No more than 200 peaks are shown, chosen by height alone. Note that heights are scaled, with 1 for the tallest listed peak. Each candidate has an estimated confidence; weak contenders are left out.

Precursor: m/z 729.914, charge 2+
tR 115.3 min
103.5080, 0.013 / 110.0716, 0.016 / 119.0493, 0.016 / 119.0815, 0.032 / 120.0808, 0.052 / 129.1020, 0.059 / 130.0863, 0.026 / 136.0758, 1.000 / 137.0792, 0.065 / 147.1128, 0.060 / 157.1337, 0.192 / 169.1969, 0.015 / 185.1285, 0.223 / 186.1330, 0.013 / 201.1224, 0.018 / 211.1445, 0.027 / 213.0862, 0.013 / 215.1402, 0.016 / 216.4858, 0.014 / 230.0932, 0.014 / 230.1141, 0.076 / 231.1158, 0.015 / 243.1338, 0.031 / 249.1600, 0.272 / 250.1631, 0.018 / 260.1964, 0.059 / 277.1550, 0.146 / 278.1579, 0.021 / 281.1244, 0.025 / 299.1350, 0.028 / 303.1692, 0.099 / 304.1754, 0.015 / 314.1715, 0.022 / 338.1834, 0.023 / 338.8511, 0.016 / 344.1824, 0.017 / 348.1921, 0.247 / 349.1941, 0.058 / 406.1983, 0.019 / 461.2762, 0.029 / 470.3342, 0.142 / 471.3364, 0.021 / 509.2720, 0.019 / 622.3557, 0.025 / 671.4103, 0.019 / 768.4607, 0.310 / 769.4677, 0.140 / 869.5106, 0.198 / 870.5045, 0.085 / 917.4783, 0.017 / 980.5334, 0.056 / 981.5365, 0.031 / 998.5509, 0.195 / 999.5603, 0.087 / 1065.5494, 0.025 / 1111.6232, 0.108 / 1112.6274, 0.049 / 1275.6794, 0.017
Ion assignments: 147.1128 (y1 +K) | 260.1964 (y2 +L) | 470.3342 (y4 +PL) | 671.4103 (y6 +SN) | 768.4607 (y7 +P) | 869.5106 (y8 +T) | 998.5509 (y9 +E) | 185.1285 (b2 +AL) | 348.1921 (b3 +Y) | 461.2762 (b4 +L) | 129.1020 (y1-H2O) | 130.0863 (y1-NH3) | 980.5334 (y9-H2O) | 157.1337 (a2) | 211.1445 (PL internal) | 215.1402 (LE-CO internal) | 243.1338 (LE internal) | 249.1600 (LY-CO internal) | 277.1550 (LY internal) | 281.1244 (PSN-H2O internal) | 299.1350 (PSN internal) | 344.1824 (LET internal) | 406.1983 (YLE internal) | 509.2720 (PSNPL internal) | 622.3557 (PSNPLL internal) | 136.0758 (Imm-Y) | 137.0792 (Imm-Y isotope) | 186.1330 (b2 isotope) | 250.1631 (LY-CO internal isotope) | 278.1579 (LY internal isotope) | 349.1941 (b3 isotope) | 471.3364 (y4 isotope) | 769.4677 (y7 isotope) | 981.5365 (y9-H2O isotope) | 999.5603 (y9 isotope)
Leading candidate: ALYLETPSNPLLK
Confidence: almost certain
Next best: none found
Mods: none; Elemental formula: C68H111N15O20; Calculated monoisotopic mass: 1457.8130 Da; Explained intensity: 84%; Backbone bonds with an ion: 9 of 12; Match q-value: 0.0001; Residues whose order the peaks leave open: A1-L2, S8-N9, P10-L11

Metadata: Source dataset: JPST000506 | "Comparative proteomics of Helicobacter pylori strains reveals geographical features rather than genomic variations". The proteins underwent trypsin digestion.